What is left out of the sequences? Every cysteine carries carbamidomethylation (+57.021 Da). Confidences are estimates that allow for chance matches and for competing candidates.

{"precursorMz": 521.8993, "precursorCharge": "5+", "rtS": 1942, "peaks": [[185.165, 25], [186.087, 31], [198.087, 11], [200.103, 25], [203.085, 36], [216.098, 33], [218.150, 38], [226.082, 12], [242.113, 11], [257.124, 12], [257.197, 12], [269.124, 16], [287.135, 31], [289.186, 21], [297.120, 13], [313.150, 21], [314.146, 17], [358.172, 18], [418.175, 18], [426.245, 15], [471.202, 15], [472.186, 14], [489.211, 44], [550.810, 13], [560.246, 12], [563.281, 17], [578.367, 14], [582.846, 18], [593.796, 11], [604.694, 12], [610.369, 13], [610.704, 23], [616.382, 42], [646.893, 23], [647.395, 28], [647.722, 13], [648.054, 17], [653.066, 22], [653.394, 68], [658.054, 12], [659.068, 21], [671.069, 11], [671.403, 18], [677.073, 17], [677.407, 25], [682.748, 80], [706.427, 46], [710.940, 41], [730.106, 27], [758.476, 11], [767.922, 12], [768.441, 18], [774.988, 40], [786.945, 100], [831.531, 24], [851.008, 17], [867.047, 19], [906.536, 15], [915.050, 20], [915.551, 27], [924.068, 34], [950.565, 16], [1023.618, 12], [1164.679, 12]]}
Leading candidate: MATNAAAQNAIKKKLVQRLEHAAK
Certainty: very strong
Mods: none
Monoisotopic mass: 2604.4646 Da
Bond coverage: 15 of 23
Protein: Talin-1 (TLN1, Q9Y490)
Position in protein: 899-922
Order taken from the database: M1-A2, T3-N4, L15-E20, A23-K24
Identified fragments: {"y18^3+": 682.748, "y19^3+": 706.427, "b5": 489.211, "y16^3+": 616.382, "y12^2+": 710.940, "y13^2+": 774.988, "y2": 218.150, "b2": 203.085, "y16^2+": 924.068, "int TN": 216.098, "int NA": 186.087, "int ATN": 287.135, "y11^2+ isotope": 647.395, "y20^3+": 730.106, "y16-17^2+": 915.551, "int AQ": 200.103, "y14^2+": 831.531, "y11^2+": 646.893, "y3": 289.186, "y17^3+": 659.068, "y15^2+": 867.047, "int ATNA": 358.172, "b4": 418.175, "y10^2+": 582.846, "int AQN": 314.146, "int ATN-18": 269.124, "b5-18": 471.202, "y4": 426.245, "y15^3+": 578.367, "b5-17": 472.186, "y18^2+": 1023.618, "y10": 1164.679, "int NAA": 257.124, "int KK": 257.197, "b6": 560.246, "int TN-18": 198.087}

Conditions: Organism: Homo sapiens. Sample details: clinical group: rheumatoid arthritis; material: CD14+ monocytes; method: LC-MS/MS Q Exactive. Digested with trypsin. Fragmentation technique: HCD.